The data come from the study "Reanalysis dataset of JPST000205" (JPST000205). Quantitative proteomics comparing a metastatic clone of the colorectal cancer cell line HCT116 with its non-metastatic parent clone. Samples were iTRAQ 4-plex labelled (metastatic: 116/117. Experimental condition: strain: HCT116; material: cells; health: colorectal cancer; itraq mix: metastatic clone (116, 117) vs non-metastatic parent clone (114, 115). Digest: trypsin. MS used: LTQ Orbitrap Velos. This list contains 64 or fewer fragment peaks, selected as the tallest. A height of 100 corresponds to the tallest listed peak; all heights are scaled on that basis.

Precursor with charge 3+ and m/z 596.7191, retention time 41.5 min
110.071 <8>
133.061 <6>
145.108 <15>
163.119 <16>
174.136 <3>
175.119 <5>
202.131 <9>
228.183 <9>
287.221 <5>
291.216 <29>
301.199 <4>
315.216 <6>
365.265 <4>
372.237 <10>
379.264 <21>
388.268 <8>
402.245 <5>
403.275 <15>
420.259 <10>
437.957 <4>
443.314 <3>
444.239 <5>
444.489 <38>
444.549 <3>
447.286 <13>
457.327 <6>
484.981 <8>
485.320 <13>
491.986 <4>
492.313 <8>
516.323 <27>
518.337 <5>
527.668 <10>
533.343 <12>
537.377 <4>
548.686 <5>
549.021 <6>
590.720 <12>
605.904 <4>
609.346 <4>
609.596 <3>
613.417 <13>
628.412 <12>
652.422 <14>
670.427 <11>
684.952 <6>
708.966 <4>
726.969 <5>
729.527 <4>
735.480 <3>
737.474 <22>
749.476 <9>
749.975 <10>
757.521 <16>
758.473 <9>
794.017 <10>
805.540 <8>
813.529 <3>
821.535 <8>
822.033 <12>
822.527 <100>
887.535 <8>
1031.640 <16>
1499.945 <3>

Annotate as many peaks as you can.
145.108	tag ion
174.136	a1
202.131	b1
287.221	a2
291.216	y1
315.216	b2
372.237	b3
379.264	b5^2
402.245	y2-18
403.275	y4^2
420.259	y2
443.314	int GLK[iTRAQ4plex]
457.327	a4
485.320	b4
491.986	y9^3
492.313	b7^2
516.323	y6^2
533.343	y3
590.720	precursor-18^3
628.412	b8^2
652.422	y7^2
684.952	b9^2
708.966	y8^2
729.527	a5
737.474	y9^2
749.476	b10^2
749.975	b10^2+i
757.521	b5
794.017	y10^2
805.540	y4
1031.640	y6

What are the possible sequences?
[iTRAQ4plex]-GLGLK[iTRAQ4plex]PEK[iTRAQ4plex]LEK[iTRAQ4plex], 0.99